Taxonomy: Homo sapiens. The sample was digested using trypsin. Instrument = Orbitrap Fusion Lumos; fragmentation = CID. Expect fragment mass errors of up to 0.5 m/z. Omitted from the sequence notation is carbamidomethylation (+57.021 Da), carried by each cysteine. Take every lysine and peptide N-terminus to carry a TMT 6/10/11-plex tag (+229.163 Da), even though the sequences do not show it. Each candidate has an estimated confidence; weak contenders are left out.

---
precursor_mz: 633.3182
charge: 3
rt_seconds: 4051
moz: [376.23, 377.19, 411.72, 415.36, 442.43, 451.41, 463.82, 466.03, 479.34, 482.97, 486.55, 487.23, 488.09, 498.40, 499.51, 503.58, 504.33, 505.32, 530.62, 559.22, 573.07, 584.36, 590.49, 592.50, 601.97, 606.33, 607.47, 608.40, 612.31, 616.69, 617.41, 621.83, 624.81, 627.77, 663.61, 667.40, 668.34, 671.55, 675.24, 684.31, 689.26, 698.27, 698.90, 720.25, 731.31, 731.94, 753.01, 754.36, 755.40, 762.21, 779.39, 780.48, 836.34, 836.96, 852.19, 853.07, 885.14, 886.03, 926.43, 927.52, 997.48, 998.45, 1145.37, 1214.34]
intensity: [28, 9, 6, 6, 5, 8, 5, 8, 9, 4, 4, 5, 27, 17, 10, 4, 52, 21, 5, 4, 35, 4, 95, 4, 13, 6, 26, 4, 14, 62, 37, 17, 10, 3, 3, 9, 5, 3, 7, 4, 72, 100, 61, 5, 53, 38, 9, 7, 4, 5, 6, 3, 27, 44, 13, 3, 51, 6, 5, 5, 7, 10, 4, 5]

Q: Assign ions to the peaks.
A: y1 at 376.23 | y1 iso1 at 377.19 | y5^2 at 451.41 | b5^2 at 463.82 | y2 at 504.33 | y2 iso1 at 505.32 | b7^2 at 573.07 | b8-H2O^2 at 607.47 | b8^2 at 616.69 | y8^2 at 624.81 | y3 at 667.40 | y9^2 at 689.26 | b9^2 at 698.27 | b10-H2O^2 at 753.01 | y4 at 754.36 | y4 iso1 at 755.40 | b4 at 779.39 | b4 iso1 at 780.48 | b5 at 926.43 | b6 at 997.48

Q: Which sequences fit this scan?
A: QYEEFAM(ox)SYQK - 0.99

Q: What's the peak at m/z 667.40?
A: m/z 667.40, ion y3, the last 3 residues (YQK), charge 1+.

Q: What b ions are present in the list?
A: b4, b5, b6, b7, b8 and b9.